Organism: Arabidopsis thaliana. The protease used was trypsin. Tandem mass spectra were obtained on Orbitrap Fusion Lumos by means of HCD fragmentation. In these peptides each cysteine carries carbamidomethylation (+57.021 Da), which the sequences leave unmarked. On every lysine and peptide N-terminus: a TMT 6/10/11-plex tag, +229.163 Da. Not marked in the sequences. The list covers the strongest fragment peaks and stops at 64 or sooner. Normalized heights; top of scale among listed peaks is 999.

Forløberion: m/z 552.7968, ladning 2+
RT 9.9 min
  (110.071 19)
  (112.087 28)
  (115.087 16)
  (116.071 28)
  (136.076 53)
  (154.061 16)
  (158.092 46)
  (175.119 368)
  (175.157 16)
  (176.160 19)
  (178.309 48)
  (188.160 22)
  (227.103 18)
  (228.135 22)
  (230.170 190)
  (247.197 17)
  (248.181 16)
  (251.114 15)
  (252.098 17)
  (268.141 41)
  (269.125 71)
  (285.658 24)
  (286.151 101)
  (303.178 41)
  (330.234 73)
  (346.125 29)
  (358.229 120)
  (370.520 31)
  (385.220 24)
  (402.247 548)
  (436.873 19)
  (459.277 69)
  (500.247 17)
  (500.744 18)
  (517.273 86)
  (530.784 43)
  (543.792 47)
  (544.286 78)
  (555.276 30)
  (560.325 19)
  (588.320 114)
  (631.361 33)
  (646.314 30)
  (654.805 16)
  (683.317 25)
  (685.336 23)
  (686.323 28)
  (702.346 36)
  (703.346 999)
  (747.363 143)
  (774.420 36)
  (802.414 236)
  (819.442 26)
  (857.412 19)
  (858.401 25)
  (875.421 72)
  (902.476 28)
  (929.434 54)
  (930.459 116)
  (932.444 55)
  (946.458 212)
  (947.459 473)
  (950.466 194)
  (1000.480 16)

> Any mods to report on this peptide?
No modifications to list.

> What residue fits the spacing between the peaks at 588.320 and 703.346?
Difference 115.026, in line with aspartate (D) (residue mass 115.027).

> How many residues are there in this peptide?
Number of residues: 7.

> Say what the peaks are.
y1 +R 175.119 | y2 +Q 303.178 | y3 +V 402.247 | y4 +D 517.273 | y5 +E 646.314 | y6 +T 747.363 | b1 +Q 358.229 | b2 +T 459.277 | b3 +E 588.320 | b4 +D 703.346 | b5 +V 802.414 | y1-NH3 158.092 | y2-NH3 286.151 | y3-NH3 385.220 | y4-NH3 500.247 | b4-H2O 685.336 | b4-NH3 686.323 | a1 330.234 | a3 560.325 | a5 774.420 | parent-H2O(2+) 543.792 | parent-NH3(2+) 544.286 | VQ internal 228.135 | TED internal 346.125 | imm. R-NH3 112.087 | cleaved tag 230.170

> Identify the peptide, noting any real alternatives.
QTEDVQR - very high, 99%

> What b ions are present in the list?
b1, b2, b3, b4 and b5.